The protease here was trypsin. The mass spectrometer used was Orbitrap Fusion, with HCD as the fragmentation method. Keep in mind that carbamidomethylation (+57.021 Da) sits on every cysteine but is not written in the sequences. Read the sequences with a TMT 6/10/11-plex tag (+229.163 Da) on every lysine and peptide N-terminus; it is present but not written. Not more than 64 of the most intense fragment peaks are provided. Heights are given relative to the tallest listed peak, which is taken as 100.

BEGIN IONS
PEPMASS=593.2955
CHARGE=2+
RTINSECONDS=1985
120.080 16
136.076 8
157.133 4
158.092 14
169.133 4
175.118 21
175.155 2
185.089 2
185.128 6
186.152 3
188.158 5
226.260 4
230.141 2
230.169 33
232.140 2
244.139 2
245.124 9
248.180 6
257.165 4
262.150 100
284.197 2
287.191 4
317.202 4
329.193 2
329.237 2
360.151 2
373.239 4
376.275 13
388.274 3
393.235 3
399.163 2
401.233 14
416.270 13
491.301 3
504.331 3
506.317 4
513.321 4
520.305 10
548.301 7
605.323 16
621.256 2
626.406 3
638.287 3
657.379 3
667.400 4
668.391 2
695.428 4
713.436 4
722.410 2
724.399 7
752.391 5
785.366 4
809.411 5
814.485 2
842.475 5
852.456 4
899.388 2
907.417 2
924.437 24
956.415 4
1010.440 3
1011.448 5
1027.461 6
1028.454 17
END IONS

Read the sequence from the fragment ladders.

The neutral mass of the precursor (m/z 593.2955, 2+) is 1184.576 Da.

y series, C-terminal residue first, counted from water plus a proton (19.018):
y1 175.118: +156.100 = R
y2 262.150: +87.032 = S
y 638.287: +376.137 = an unresolved gap
Gap between the last y ion and the whole peptide (MH+): 547.30 = an unresolved gap

Beginning at a proton (1.007), read the b ions from the N-terminus:
b1 287.191: +286.184 = G with the terminal +229.16
b2 401.233: +114.042 = N
b3 548.301: +147.068 = F
b4 605.323: +57.022 = G
b5 752.391: +147.068 = F
b6 809.411: +57.020 = G
b7 924.437: +115.026 = D
Going from the last b ion to the whole peptide (MH+ minus water): 243.14 = a gap (could be R + S, in either order)

The matching peptide is GNFGFGDSR; 1184.578 Da is its calculated mass.

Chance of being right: 0.99
Identified fragments: 120.080 imm. F, 158.092 y1-NH3, 175.118 y1, 230.169 tag ion, 244.139 y2-H2O, 245.124 y2-NH3, 262.150 y2, 287.191 b1, 360.151 y3-NH3, 373.239 a2, 401.233 b2, 520.305 a3, 548.301 b3, 605.323 b4, 621.256 y6-NH3, 638.287 y6, 724.399 a5, 752.391 b5, 809.411 b6, 907.417 b7-NH3, 924.437 b7